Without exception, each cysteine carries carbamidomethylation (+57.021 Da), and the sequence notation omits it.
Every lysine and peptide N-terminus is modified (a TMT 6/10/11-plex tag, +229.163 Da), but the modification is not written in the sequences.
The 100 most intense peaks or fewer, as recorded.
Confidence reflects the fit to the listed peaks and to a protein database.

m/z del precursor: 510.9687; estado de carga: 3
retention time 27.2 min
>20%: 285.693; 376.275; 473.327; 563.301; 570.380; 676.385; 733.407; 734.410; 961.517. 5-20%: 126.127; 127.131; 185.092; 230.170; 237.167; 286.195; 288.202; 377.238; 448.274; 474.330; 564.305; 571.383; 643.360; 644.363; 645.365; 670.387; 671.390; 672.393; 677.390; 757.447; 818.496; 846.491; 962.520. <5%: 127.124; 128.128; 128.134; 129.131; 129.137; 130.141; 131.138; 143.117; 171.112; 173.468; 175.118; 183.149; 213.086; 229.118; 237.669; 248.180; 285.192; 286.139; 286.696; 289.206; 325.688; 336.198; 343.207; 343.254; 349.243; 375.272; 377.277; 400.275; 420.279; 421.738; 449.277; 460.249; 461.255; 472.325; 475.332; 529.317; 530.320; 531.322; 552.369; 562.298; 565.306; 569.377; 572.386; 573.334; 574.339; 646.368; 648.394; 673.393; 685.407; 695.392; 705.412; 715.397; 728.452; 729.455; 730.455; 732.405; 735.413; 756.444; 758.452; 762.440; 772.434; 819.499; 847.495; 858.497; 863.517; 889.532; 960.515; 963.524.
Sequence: FADLGIDPPK
Probability correct: 99%
Elemental formula: C66[13C]8H117N13[15N]2O19
Monoisotopic mass: 1529.8859 Da
Precursor error: -1.1 ppm
Intensity explained: 82%
Bond coverage: 9 of 9
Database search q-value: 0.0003
From protein: 26S proteasome regulatory subunit 7 homolog (CTHT_0054470, G0SBR1)
Measured neutral mass: 1529.884 Da
Peak identities: 733.407 [b5], 473.327 [y2], 570.380 [y3], 563.301 [b3], 285.693 [y3²⁺], 734.410 [b5 13C], 961.517 [b7], 376.275 [y1], 676.385 [b4], 474.330 [y2 13C], 962.520 [b7 13C], 571.383 [y3 13C], 564.305 [b3 13C], 237.167 [y2²⁺], 286.195 [y3²⁺ 13C], 185.092 [internal DP-CO], 230.170 [intact tag], 846.491 [b6], 677.390 [b4 13C], 377.238 [b1], 818.496 [a6], 127.131 [reporter], 448.274 [b2], 126.127 [reporter], 143.117 [internal LG-CO], 129.137 [reporter], 127.124 [reporter], 377.277 [y1 13C], 171.112 [internal LG], 847.495 [b6 13C], 130.141 [reporter], 735.413 [b5 13C2], 131.138 [reporter], 213.086 [internal DP], 229.118 [internal DL], 963.524 [b7 13C2], 685.407 [y4], 237.669 [y2²⁺ 13C], 128.134 [reporter], 129.131 [reporter], 286.139 [internal DLG], 128.128 [reporter], 819.499 [a6 13C], 552.369 [y3-H2O], 715.397 [b5-H2O], 349.243 [a1], 705.412 [a5], 475.332 [y2 13C2], 343.207 [y4²⁺], 648.394 [a4], 565.306 [b3 13C2], 286.696 [y3²⁺ 13C2], 449.277 [b2 13C], 572.386 [y3 13C2], 420.279 [a2]
Likely interfering peptide: LGENLTPLGDLR/3 at m/z 509.63, with 175.118 [y1], 288.202 [y2], 400.275 [b2], 460.249 [y4], 529.317 [b3], 573.334 [y5], 643.360 [b4], 670.387 [y6], 756.444 [b5]

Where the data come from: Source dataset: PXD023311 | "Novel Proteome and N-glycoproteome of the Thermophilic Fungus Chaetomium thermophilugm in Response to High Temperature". Taxon: Thermochaetoides thermophila. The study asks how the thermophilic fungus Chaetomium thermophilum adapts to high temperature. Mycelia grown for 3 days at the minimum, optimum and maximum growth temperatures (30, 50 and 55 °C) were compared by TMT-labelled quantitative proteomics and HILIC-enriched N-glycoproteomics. The digestion used trypsin. Acquisition: HCD on Q Exactive Plus.